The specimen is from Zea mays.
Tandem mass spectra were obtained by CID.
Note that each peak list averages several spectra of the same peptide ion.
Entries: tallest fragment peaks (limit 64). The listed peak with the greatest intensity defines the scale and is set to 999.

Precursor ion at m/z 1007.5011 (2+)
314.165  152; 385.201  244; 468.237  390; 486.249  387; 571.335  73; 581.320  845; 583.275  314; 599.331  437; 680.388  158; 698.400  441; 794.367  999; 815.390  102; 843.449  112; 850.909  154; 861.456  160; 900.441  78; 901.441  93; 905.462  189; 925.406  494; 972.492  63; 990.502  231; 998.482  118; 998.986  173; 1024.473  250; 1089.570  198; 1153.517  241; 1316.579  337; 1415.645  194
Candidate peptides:
1) DVVATIVYEVMPNPSDHK (prob. 99%)
Chemical formula: C89H140N22O29S
Monoisotopic mass: 2012.9877 Da
Matched intensity: 96%
Fragment assignments:
314.165  152 <b(3)>; 385.201  244 <b(4)>; 468.237  390 <b(5)-H2O>; 486.249  387 <b(5)>; 571.335  73 <a(6)>; 581.320  845 <b(6)-H2O>; 583.275  314 <y(5)>; 599.331  437 <b(6)>; 680.388  158 <b(7)-H2O>; 698.400  441 <b(7)>; 794.367  999 <y(7)>; 815.390  102 <y(14)^2>; 843.449  112 <b(8)-H2O>; 850.909  154 <y(15)^2>; 861.456  160 <b(8)>; 900.441  78 <y(16)^2>; 901.441  93 <none>; 905.462  189 <none>; 925.406  494 <y(8)>; 972.492  63 <b(9)-H2O>; 990.502  231 <b(9)>; 998.482  118 <prec-H2O^2>; 998.986  173 <prec-H2O^2 isotope>; 1024.473  250 <y(9)>; 1089.570  198 <b(10)>; 1153.517  241 <y(10)>; 1316.579  337 <y(11)>; 1415.645  194 <y(12)>